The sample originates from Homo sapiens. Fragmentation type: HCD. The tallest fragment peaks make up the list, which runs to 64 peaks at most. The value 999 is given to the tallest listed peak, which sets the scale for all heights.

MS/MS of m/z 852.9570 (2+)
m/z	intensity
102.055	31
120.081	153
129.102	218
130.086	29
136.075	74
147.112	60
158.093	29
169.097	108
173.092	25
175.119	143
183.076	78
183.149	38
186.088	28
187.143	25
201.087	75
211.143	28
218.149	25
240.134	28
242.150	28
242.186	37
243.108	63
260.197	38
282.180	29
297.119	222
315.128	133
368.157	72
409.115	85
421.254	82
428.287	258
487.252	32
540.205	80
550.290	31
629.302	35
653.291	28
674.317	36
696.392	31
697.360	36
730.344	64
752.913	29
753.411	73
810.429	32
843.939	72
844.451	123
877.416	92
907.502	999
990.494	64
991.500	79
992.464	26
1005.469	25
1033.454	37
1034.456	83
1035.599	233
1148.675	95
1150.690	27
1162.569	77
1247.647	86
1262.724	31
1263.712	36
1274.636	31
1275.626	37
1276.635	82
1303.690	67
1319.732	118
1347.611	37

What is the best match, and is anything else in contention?
EANAGNLKPLFEFVR, 99%

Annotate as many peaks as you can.
102.055 is a1 | 120.081 is immonium F | 158.093 is y1-NH3 | 173.092 is a2 | 175.119 is y1 | 183.076 is b2-H2O | 183.149 is PL-CO internal | 186.088 is AN internal | 201.087 is b2 | 211.143 is PL internal | 242.186 is LK internal | 243.108 is NAG internal | 297.119 is b3-H2O | 315.128 is b3 | 368.157 is b4-H2O | 421.254 is y3 | 487.252 is PLFE internal | 540.205 is b6-NH3 | 550.290 is y4 | 653.291 is b7-NH3 | 697.360 is y5 | 752.913 is y13++ | 843.939 is precursor-H2O++ | 844.451 is precursor-NH3++ | 907.502 is y7 | 1035.599 is y8 | 1148.675 is y9 | 1262.724 is y10 | 1319.732 is y11

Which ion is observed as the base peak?
m/z 907.502, ion y7, the last 7 residues (PLFEFVR), charge 1+.